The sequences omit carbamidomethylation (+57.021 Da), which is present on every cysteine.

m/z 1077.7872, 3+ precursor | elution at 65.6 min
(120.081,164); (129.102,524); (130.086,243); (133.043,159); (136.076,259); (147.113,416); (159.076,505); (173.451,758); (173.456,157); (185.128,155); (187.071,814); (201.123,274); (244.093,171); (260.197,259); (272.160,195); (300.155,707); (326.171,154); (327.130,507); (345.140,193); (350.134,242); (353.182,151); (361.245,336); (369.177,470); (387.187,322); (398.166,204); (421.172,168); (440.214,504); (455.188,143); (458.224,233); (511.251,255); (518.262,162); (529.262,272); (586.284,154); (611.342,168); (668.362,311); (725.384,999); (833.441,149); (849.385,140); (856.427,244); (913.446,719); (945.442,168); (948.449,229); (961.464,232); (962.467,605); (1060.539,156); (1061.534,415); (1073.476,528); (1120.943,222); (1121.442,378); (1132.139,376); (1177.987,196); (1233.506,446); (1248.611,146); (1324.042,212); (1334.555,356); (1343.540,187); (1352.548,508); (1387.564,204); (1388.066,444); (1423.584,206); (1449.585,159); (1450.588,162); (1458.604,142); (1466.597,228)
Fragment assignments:
* 147.113 = y1 +K
* 260.197 = y2 +I
* 361.245 = y3 +T
* 611.342 = y5 +SY
* 668.362 = y6 +G
* 725.384 = y7 +G
* 856.427 = y8 +M
* 913.446 = y9 +G
* 1073.476 = y10 +C
* 1233.506 = y11 +C
* 1334.555 = y12 +T
* 1449.585 = y13 +D
* 1120.943 = y19²⁺
* 1387.564 = y24²⁺
* 1466.597 = y26²⁺ +SA
* 187.071 = b2 +DA
* 300.155 = b3 +L
* 387.187 = b4 +S
* 458.224 = b5 +A
* 529.262 = b6 +A
* 586.284 = b7 +G
* 1248.611 = b12
* 129.102 = y1-H2O
* 130.086 = y1-NH3
* 326.171 = y6-NH3²⁺
* 1343.540 = y23-NH3²⁺
* 369.177 = b4-H2O
* 440.214 = b5-H2O
* 511.251 = b6-H2O
* 159.076 = a2
* 272.160 = a3
* 185.128 = internal AL
* 201.123 = internal LS
* 244.093 = internal NE
* 350.134 = internal GYE
* 421.172 = internal AGYE
* 133.043 = immonium C(cam)
* 136.076 = immonium Y
* 1121.442 = y19²⁺ M+1
* 1388.066 = y24²⁺ M+1
* 1450.588 = y13 M+1
Call: DALSAAGYEIKEMNECDTCCGMGGSYTIK
P(correct): 0.99
Modifications: only the fixed ones
Formula: C131H207N35O50S5
Precursor mass error: +2.0 ppm
Intensity explained: 69%
Cleavages seen: 20 of 28
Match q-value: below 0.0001
From protein: Oxidoreductase, YkgE/YkgF-like (SMUL_1318, A0AA86ALB8)
Protein positions: 620-648
Protein's organism: Sulfurospirillum multivorans
Neutral mass: 3230.340 Da
Order not shown by the fragments: D1-A2, Y8-I10, K11-E12, M13-C16, S25-Y26

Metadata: Organisms in this study: Sulfurospirillum multivorans and Sulfurospirillum cavolei NBRC 109482. The sample: material: cells; extract: crude extract, short SDS gel cleanup. The peptides come from proteins digested with trypsin. MS/MS on Orbitrap Fusion, fragmentation by HCD.